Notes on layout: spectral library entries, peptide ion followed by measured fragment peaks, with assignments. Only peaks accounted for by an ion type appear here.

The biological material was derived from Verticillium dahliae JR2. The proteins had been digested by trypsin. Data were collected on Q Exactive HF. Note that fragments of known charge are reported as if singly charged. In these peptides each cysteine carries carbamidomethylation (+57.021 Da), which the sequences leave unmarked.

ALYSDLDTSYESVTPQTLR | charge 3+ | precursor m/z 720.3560
157.134 15 a(2)
159.113 1 internal SV-CO
175.119 6 y(1)
185.129 11 b(2)
187.107 2 internal SV
199.071 2 internal DT-H2O
201.123 4 internal VT
217.082 1 internal DT
223.107 5 internal YS-CO
226.119 4 internal PQ
251.102 4 internal YS
265.119 1 internal YE-CO
288.202 1 y(2)
293.113 4 internal YE
309.154 1 internal TPQ-H2O
316.149 1 internal SDL
327.165 1 internal TPQ
348.118 4 internal YSD-H2O
348.193 2 b(3)
358.209 2 y(6)++
362.135 2 internal SYE-H2O
366.129 6 internal YSD
380.144 1 internal SYE
389.250 4 y(3)
435.223 1 b(4)
479.215 2 internal LYSD
500.281 2 y(4)-NH3
517.308 6 y(4)
532.231 2 b(5)-H2O
550.244 1 b(5)
597.334 4 y(5)-NH3
614.363 100 y(5)
645.324 1 b(6)-H2O
663.341 2 b(6)
697.393 1 y(6)-H2O
715.411 64 y(6)
778.354 2 b(7)
814.479 18 y(7)
879.398 2 b(8)
901.513 39 y(8)
948.431 4 b(9)-H2O
1012.533 4 y(9)-H2O
1030.557 20 y(9)
1175.599 1 y(10)-H2O
1193.617 8 y(10)
1280.638 2 y(11)
1327.565 1 b(12)-H2O
1381.689 1 y(12)
How sure: 0.99

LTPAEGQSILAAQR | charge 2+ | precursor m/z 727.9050
141.102 16 internal PA-CO
169.097 22 internal PA
175.120 15 y(1)
187.145 10 a(2)
197.129 2 b(2)-H2O
199.107 12 internal TP
201.087 2 internal AE
215.139 6 b(2)
270.145 2 internal TPA
298.139 16 internal PAE
303.177 2 y(2)
355.162 26 internal PAEG
374.217 7 y(3)
445.253 16 y(4)
483.220 6 internal PAEGQ
558.336 23 y(5)
758.453 32 y(7)
886.510 10 y(8)
926.515 2 y(9)-NH3
943.532 46 y(9)
993.520 17 b(10)-NH3
1054.555 3 y(10)-H2O
1072.575 36 y(10)
1143.610 24 y(11)
1222.650 9 y(12)-H2O
1240.665 100 y(12)
How sure: 0.99